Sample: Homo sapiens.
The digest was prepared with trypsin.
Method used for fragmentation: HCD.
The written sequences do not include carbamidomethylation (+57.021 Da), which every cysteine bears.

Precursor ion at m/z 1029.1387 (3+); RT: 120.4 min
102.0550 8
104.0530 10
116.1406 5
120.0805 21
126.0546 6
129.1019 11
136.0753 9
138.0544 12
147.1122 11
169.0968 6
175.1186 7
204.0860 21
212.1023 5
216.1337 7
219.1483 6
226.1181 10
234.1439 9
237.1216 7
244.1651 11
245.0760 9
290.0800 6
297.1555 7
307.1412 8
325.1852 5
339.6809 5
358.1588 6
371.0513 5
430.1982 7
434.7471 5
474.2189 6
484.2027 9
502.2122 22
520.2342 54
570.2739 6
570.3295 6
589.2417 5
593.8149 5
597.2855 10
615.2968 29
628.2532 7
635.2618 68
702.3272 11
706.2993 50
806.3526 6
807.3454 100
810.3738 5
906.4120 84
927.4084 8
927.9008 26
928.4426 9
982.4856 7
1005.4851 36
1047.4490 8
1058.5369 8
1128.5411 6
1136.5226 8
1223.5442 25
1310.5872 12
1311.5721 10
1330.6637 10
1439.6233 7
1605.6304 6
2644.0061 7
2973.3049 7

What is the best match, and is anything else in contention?
GSDELLSGSVLSSPNSNMSSMVVTAN(deam)GNDSK 0.99

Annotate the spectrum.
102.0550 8 immonium E
104.0530 10 immonium M
116.1406 5 none
120.0805 21 none
126.0546 6 none
129.1019 11 y1-H2O
136.0753 9 none
138.0544 12 none
147.1122 11 y1
169.0968 6 none
175.1186 7 none
204.0860 21 none
212.1023 5 internal PN
216.1337 7 y2-H2O
219.1483 6 none
226.1181 10 none
234.1439 9 y2
237.1216 7 none
244.1651 11 none
245.0760 9 internal DE
290.0800 6 none
297.1555 7 none
307.1412 8 none
325.1852 5 none
339.6809 5 none
358.1588 6 internal DEL
371.0513 5 none
430.1982 7 none
434.7471 5 none
474.2189 6 a5
484.2027 9 b5-H2O
502.2122 22 b5
520.2342 54 y5
570.2739 6 none
570.3295 6 none
589.2417 5 none
593.8149 5 none
597.2855 10 b6-H2O
615.2968 29 b6
628.2532 7 none
635.2618 68 y6
702.3272 11 b7
706.2993 50 y7
806.3526 6 none
807.3454 100 y8
810.3738 5 none
906.4120 84 y9
927.4084 8 y18++
927.9008 26 none
928.4426 9 none
982.4856 7 none
1005.4851 36 y10
1047.4490 8 none
1058.5369 8 b11
1128.5411 6 none
1136.5226 8 y11
1223.5442 25 y12
1310.5872 12 y13
1311.5721 10 none
1330.6637 10 none
1439.6233 7 none
1605.6304 6 none
2644.0061 7 none
2973.3049 7 none

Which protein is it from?
Polypyrimidine tract-binding protein 2 (PTBP2, Q9UKA9), residues 15 to 45.